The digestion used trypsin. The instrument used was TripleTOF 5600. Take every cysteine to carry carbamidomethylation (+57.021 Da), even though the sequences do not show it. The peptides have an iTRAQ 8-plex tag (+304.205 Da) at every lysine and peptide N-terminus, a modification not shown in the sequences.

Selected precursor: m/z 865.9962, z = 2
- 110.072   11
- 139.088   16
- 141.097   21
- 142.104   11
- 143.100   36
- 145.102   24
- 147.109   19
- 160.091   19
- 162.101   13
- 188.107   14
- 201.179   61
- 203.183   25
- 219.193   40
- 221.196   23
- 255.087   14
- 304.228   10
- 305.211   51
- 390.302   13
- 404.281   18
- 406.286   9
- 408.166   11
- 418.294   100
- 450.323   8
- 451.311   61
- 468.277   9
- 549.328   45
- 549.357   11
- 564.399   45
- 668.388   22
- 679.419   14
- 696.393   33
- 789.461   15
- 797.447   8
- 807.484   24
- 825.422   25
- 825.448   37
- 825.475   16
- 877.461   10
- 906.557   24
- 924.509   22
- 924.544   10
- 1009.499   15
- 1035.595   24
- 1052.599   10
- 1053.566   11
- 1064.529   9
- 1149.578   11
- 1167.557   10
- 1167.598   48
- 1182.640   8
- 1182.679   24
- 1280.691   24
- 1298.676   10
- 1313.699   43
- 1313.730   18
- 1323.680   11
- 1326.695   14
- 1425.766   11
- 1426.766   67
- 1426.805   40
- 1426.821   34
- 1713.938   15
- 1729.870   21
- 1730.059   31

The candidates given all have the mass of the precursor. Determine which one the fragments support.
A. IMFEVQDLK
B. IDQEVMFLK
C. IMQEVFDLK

A fits best. For the b and y ions, the match counts are 15 for A, 6 for B and 9 for C.

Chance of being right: 99%
Annotated peaks: 451.311: y1 | 564.399: y2 | 679.419: y3 | 807.484: y4 | 906.557: y5 | 1035.595: y6 | 1182.679: y7 | 1313.699: y8 | 418.294: b1 | 549.328: b2 | 696.393: b3 | 825.448: b4 | 924.509: b5 | 1167.598: b7 | 1280.691: b8 | 789.461: y4-H2O | 1149.578: b7-H2O | 390.302: a1 | 797.447: a4 | 305.211: cleaved tag